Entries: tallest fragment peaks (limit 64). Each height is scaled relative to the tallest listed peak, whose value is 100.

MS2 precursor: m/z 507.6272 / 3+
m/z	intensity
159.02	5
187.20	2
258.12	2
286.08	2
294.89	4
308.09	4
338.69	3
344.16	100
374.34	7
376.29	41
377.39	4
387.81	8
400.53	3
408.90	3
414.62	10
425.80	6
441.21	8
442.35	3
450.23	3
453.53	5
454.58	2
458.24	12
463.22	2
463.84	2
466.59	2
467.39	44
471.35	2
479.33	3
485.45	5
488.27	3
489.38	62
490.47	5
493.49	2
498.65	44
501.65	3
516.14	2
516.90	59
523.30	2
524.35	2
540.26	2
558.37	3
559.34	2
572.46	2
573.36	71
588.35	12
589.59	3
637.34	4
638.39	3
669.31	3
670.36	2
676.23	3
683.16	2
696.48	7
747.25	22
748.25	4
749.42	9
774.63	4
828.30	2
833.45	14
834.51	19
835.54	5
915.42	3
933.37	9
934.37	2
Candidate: (tmt)-SC(cam)QAAWVLK(tmt) (prob. 99%)
Chemical formula: C63[13C]8H115N15[15N]2O17S
Theoretical neutral mass: 1519.8587 Da
Mass error: +0.7 ppm
Intensity explained: 53%
Backbone bonds with an ion: 5 of 8
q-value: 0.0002
Residues the ladder does not order: S1-A4
Marked peaks: imm W 159.02 | b4++ 338.69 | y1 376.29 | y1 13C 377.39 | y4++ 387.81 | b6-H2O++ 458.24 | b6++ 467.39 | y2 489.38 | y2 13C 490.47 | b7++ 516.90 | b8++ 573.36 | y3 588.35 | b4 676.23 | b5 747.25 | b5 13C 748.25 | b6-H2O 915.42 | b6 933.37 | b6 13C 934.37

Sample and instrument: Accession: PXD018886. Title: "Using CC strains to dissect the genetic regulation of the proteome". Sample: Mus musculus. Proteolysis: trypsin. Precursors were fragmented using CID; instrument: Orbitrap Fusion Lumos. Fragment masses are of low resolution, good to about 0.5 m/z.